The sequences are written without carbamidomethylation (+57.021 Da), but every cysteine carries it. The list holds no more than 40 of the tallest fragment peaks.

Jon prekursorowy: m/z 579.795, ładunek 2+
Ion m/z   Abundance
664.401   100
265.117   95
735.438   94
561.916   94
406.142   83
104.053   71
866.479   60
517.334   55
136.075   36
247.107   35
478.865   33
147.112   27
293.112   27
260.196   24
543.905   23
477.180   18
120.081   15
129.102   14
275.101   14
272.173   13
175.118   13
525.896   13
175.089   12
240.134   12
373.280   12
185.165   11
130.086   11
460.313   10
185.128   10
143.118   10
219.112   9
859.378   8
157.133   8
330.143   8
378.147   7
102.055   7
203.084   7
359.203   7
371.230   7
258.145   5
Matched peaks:
y6	664.401
a2	265.117
y7	735.438
b3-H2O	406.142
immonium M	104.053
y8	866.479
y5	517.334
immonium Y	136.075
y1	147.112
b2	293.112
y2	260.196
b4-H2O	477.180
immonium F	120.081
y1-H2O	129.102
b2-H2O	275.101
int MA-CO	175.089
int GSL-H2O	240.134
y3	373.280
y1-NH3	130.086
y4	460.313
int AF	219.112
a1	102.055
int MA	203.084
int GSLL	371.230
int GSL	258.145
Best hit: EYMAFGSLLK
Certainty: 99%
Mods: none; Chemical formula: C54H83N11O15S; Bond coverage: 8 of 9; Precursor neutral mass: 1157.575 Da; Order not shown by the fragments: E1-Y2

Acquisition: Organism of origin: Homo sapiens. Sample details: material: colorectal tissue, microdissected cells (FFPE); clinical group: normal mucosa. Spectra were acquired by HCD fragmentation.